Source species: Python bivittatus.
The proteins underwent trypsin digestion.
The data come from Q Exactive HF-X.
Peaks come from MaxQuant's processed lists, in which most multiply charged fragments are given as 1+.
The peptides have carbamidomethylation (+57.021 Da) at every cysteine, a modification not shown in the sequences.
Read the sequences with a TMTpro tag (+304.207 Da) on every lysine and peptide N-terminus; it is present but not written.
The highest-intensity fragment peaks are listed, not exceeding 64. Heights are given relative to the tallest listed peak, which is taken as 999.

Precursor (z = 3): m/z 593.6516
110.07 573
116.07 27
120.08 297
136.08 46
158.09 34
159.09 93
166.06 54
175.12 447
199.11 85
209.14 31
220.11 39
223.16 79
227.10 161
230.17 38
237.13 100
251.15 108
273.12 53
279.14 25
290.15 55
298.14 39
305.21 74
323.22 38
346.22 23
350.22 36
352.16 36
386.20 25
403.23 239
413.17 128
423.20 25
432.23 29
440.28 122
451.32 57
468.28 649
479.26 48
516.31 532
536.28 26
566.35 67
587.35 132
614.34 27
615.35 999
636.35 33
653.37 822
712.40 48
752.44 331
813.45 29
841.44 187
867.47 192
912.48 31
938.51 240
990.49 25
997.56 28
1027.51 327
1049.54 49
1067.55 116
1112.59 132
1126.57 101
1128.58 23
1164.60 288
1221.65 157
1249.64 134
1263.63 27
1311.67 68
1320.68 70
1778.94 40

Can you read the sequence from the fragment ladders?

Precursor record: m/z 593.6516 | charge 3+ | neutral mass 1777.933 Da.

y ladder as read from the C-terminus, with water plus a proton (19.018) as the base:
y1 175.12: +156.10 = R
y2 290.15: +115.03 = D
y3 403.23: +113.08 = L/I
y4 516.31: +113.08 = L/I
y5 653.37: +137.06 = H
y6 752.44: +99.07 = V
y7 867.47: +115.03 = D
y8 938.51: +71.04 = A
y9 1067.55: +129.04 = E
y10 1164.60: +97.05 = P
y11 1311.67: +147.07 = F
Spacing between the final y ion and MH+: 467.27 = Y with the terminal +304.21

b-ion series, N-terminus onward, starting at 1.007 (a proton):
b1 468.28: +467.27 = Y with the terminal +304.21
b2 615.35: +147.07 = F
b3 712.40: +97.05 = P
b4 841.44: +129.04 = E
b5 912.48: +71.04 = A
b6 1027.51: +115.03 = D
b7 1126.57: +99.06 = V
b8 1263.63: +137.06 = H

The matching sequence is YFPEADVHLLDR, which has a calculated mass of 1777.932 Da. The ladders do not distinguish L from I.

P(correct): 99%
Ions assigned: imm H (110.07), imm F (120.08), imm Y (136.08), y1-NH3+ (158.09), y1+ (175.12), int. PE-CO (199.11), int. VH-CO (209.14), int. HL-CO (223.16), int. PE (227.10), int. VH (237.13), int. HL (251.15), y2-NH3+ (273.12), y2+ (290.15), int. PEA (298.14), intact tag (305.21), int. VHL (350.22), int. DVH (352.16), y3-NH3+ (386.20), y3+ (403.23), int. PEAD (413.17), int. ADVH (423.20), a1+ (440.28), b1+ (468.28), int. HLLD (479.26), y4+ (516.31), a2+ (587.35), b2+ (615.35), y5-NH3+ (636.35), y5+ (653.37), b3+ (712.40), y6+ (752.44), a4+ (813.45), b4+ (841.44), y7+ (867.47), b5+ (912.48), y8+ (938.51), b6+ (1027.51), y9-H2O+ (1049.54), y9+ (1067.55), b7+ (1126.57), y10+ (1164.60), b8+ (1263.63), y11+ (1311.67), p+ (1778.94)